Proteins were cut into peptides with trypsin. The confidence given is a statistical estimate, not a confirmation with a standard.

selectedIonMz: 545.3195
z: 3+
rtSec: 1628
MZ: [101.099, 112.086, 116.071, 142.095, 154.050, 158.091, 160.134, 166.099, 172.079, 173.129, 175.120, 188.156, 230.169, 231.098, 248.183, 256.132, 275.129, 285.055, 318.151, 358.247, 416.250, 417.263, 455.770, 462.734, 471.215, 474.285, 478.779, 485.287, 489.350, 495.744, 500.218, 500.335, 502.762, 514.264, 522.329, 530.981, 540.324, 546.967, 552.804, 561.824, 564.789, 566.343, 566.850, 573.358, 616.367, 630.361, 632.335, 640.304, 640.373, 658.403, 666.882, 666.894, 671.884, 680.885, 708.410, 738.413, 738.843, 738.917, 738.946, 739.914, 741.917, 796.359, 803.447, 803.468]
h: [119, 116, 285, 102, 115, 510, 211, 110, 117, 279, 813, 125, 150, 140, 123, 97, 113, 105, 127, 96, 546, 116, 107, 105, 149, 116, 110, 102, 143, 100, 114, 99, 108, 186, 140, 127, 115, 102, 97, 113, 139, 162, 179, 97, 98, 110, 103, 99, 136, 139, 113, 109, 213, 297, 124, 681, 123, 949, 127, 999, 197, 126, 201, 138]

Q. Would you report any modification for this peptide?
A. Yes. To be listed: a TMT 6/10/11-plex tag on the N-terminus and a TMT 6/10/11-plex tag on K2.

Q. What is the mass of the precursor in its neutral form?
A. The calculation (m/z − 1.00728) × 3 returns 1632.937 Da.

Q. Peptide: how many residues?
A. Length: 10 residues.

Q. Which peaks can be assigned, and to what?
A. y1 +R at 175.12, y7 at 803.47, b3^2 +(+229.16)-EK(+229.16)D at 416.25, b5^2 +VL at 522.33, b7^2 +SE at 630.36, b8^2 +T at 680.89, y1-NH3 at 158.09, b8-H2O^2 at 671.88, imm(R-NH3) at 112.09, tag ion at 230.17

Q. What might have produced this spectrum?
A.
  (+229.16)-EK(+229.16)DVLSETVR, 0.95

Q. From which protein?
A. Lon N-terminal domain-containing protein (HaLaN_06052, A0A699YKT5, Haematococcus lacustris), residues 79 to 88.

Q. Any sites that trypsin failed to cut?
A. Missed sites: 1, after K2.

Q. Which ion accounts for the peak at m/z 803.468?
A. m/z 803.468 is identified as y7, representing the last 7 residues (VLSETVR), charge 1+.

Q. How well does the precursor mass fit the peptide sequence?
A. From the calculated m/z, 545.3224, an error of -5.2 ppm follows.